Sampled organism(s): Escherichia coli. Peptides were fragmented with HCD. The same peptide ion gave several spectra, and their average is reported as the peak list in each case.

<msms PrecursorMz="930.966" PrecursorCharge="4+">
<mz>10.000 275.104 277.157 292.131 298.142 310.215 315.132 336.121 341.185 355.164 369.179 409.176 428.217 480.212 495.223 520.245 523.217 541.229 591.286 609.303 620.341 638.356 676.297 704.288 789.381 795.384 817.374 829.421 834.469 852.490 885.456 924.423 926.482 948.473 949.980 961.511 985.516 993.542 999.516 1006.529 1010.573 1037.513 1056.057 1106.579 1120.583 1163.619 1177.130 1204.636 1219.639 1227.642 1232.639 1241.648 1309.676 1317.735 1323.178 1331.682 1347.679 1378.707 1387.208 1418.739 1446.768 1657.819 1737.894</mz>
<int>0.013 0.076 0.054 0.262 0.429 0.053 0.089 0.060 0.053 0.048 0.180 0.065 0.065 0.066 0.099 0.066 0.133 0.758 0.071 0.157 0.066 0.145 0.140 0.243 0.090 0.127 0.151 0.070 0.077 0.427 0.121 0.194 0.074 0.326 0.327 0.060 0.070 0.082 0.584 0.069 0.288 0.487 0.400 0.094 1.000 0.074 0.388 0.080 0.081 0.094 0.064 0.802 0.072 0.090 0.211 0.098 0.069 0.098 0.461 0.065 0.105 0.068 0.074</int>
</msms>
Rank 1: VGDSIHWELPGGVATHLEVLELEYQPEAAGDYLL
ID confidence: 90%
Alternatives: none close
PTMs: none; Chemical formula: C170H254N40O54; Calculated mass: 3719.8359 Da
Peak assignments: int YL 277.157, int YQ 292.131, int PEA 298.142, int AAGD 315.132, int GDY 336.121, int QPE 355.164, int PEAA 369.179, int PEAAGD 541.229, b6 609.303, b7 795.384, b17++ 885.456, b8 924.423, y9 948.473, b18++ 949.980, b19++ 999.516, b9 1037.513, b20++ 1056.057, b21++ 1120.583, b22++ 1177.130, b23-H2O++ 1232.639, b23++ 1241.648, b24++ 1323.178, b13 1347.679, b25-NH3++ 1378.707, b25++ 1387.208